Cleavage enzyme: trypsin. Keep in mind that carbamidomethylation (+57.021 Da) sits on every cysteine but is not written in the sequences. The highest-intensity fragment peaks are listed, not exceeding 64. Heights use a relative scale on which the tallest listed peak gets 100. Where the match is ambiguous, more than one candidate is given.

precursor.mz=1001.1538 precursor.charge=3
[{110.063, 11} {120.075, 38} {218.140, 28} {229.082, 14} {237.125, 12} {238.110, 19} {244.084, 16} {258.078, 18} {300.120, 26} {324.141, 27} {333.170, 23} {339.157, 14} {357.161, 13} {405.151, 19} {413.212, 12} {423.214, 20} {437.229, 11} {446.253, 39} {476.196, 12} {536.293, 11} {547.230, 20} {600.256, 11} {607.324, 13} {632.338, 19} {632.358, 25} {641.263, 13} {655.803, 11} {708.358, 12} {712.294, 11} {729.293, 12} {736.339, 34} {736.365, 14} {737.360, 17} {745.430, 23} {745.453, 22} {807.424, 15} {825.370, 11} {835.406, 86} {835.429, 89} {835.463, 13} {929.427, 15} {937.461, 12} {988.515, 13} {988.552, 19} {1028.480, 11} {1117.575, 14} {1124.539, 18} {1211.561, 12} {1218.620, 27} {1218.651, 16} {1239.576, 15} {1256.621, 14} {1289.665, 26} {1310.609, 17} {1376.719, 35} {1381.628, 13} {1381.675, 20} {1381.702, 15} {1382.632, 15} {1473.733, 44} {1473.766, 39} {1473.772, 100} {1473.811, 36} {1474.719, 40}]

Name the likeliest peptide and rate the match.
  GGNAIWHVPCFAAFPSATENELSVLDAK 99%

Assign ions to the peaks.
y4 = 446.25, y6 +SV = 632.36, y7 +L = 745.45, y9 +NE = 988.52, y10 +E = 1117.58, y11 +T = 1218.62, y12 +A = 1289.67, y14 +PS = 1473.73, b5 = 413.21, b7 +WH = 736.37, b8 +V = 835.43, b11 +PCF = 1239.58, b12 +A = 1310.61, b12++ = 655.80, b13 +A = 1381.63, y21-H2O++ = 1124.54, a7 = 708.36, a8 = 807.42, int. VPC = 357.16, int. WHV = 423.21, int. IWH = 437.23, int. PCFA = 476.20, int. PCFAA = 547.23, b13 13C = 1382.63

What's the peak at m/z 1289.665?
m/z 1289.665 is identified as y12, representing the last 12 residues (ATENELSVLDAK), charge 1+.

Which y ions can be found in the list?
y4, y6, y7, y9, y10, y11, y12 and y14.